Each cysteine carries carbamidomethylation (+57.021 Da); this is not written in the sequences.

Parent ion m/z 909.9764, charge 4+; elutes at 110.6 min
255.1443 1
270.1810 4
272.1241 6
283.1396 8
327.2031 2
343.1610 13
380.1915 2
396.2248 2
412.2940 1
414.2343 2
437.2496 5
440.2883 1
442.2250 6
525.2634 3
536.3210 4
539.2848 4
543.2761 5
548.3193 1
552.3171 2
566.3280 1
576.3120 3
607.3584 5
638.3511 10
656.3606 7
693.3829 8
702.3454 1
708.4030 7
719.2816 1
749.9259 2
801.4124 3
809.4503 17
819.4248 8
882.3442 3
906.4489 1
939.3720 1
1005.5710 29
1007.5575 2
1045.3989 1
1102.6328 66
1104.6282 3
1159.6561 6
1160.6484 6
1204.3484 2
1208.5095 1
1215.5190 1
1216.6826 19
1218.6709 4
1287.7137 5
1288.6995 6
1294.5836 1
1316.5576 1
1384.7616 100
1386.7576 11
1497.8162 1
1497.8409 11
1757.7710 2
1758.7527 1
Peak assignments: 437.2496 (y3 +YVR), 536.3210 (y4 +V), 607.3584 (y5 +A), 708.4030 (y6 +T), 809.4503 (y7 +T), 1005.5710 (y9 +PV), 1102.6328 (y10 +P), 1159.6561 (y11 +G), 1216.6826 (y12 +G), 1287.7137 (y13 +A), 1384.7616 (y14 +P), 1497.8409 (y15 +L), 272.1241 (b3 +DVG), 343.1610 (b4 +A), 442.2250 (b5 +V), 543.2761 (b6 +T), 656.3606 (b7 +L), 819.4248 (b8 +Y), 906.4489 (b9 +S), 1757.7710 (b17), 396.2248 (y7-H2O++), 525.2634 (b6-H2O), 638.3511 (b7-H2O), 801.4124 (b8-H2O), 414.2343 (a5), 270.1810 (int(GLV)), 283.1396 (int(PAGG)), 327.2031 (int(VGAV)), 380.1915 (int(PAGGP))
Best match: DVGAVTLYSTTGEDQYGLVGILPAGGPPVTTAVYVR
Confidence: near certain
Other contenders: none found
Mass error: +1.2 ppm
Intensity explained: 83%
Bonds covered: 20 of 35
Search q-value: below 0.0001
Species: Sordaria macrospora
Neutral mass: 3635.876 Da
Residues whose order the peaks leave open: D1-G3, T10-G17, L18-I21, P28-V29, Y34-R36

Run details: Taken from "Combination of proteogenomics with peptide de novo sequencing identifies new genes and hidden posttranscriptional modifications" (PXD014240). This sample is of Sordaria macrospora origin. Protein digestion was performed with trypsin.